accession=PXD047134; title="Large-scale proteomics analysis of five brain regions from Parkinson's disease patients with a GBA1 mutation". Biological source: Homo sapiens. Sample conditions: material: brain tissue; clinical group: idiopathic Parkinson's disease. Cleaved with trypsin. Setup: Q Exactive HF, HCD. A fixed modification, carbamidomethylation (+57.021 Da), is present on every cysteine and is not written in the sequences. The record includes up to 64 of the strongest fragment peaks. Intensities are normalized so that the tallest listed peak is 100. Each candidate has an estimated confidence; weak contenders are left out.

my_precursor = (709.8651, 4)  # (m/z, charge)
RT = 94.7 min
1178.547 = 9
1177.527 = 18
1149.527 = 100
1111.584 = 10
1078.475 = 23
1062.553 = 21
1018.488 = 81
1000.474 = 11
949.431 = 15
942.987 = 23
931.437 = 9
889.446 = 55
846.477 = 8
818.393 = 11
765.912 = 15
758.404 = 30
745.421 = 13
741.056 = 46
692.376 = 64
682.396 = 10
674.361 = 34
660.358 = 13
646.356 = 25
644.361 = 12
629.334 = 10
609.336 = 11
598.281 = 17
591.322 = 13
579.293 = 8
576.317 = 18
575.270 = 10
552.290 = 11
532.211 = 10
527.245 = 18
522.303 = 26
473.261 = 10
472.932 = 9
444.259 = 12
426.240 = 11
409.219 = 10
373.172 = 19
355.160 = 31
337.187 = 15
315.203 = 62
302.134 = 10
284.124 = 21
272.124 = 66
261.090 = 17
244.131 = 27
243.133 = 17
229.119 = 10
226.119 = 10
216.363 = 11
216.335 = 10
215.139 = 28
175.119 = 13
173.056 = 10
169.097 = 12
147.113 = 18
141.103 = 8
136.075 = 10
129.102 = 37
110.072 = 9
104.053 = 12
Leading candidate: (ac)-SATAATAPPAAPAGEGGPPAPPPNLTSNRR (high)
Modifications: acetylation on the N-terminus
Calculated mass: 2835.4264 Da
Precursor mass error: +1.7 ppm
Bond coverage: 10 of 29
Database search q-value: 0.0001
Protein: Vesicle-associated membrane protein 2 (VAMP2, P63027)
Position in protein: 2-31
Taxon: Homo sapiens
Measured neutral mass: 2835.431 Da
Stretches of unproven order: S1-T3, A5-A7, P9-A11, P12-E15, P19-A20, P21-R29
Matched peaks:
175.119 → y1
226.119 → int PAG
244.131 → int ATA
284.124 → b3-18
302.134 → b3
337.187 → int APPA
355.160 → b4-18
373.172 → b4
472.932 → y13^3
527.245 → b6-18
576.317 → y10^2
598.281 → b7-18
660.358 → y12^2
741.056 → y23^3
765.912 → y15^2
942.987 → y19^2
1062.553 → y22^2
Probable co-eluting peptide: DGVMEMNSIEPAK (2+), giving y1 147.113, b2 173.056, b3 272.124, y3 315.203, b5 532.211, y6 644.361, y7 758.404, y8 889.446, y9 1018.488, y10 1149.527